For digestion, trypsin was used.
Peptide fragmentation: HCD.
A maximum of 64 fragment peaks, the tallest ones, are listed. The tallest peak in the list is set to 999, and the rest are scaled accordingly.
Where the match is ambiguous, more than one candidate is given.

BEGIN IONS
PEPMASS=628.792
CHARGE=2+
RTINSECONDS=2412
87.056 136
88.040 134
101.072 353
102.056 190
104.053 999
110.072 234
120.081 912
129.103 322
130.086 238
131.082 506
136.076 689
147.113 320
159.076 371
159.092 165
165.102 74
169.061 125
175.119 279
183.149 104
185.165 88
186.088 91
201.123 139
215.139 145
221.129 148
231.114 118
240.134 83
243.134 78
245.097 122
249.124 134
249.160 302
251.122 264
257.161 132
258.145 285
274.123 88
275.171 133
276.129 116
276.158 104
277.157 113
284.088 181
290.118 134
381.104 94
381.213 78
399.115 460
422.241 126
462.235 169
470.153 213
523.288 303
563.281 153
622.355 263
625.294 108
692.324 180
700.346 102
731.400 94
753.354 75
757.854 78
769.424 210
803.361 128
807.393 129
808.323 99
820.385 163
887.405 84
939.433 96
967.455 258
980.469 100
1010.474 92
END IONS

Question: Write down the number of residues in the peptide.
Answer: The peptide has 11 residues.

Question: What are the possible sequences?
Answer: EGDDAFVTFQK (0.99)

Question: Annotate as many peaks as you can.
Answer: 88.040: imm. D; 101.072: imm. Q; 102.056: a1; 120.081: imm. F; 129.103: y1-H2O; 130.086: y1-NH3; 147.113: y1; 159.076: a2; 169.061: b2-H2O; 257.161: y2-H2O; 258.145: y2-NH3; 275.171: y2; 284.088: b3-H2O; 399.115: b4-H2O; 422.241: y3; 470.153: b5-H2O; 523.288: y4; 622.355: y5; 769.424: y6

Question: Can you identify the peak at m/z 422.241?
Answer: The ion y3 accounts for m/z 422.241: the last 3 residues (FQK), charge 1+.

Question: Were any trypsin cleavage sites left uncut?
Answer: Count: 0.

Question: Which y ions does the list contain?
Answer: y1, y2, y3, y4, y5 and y6.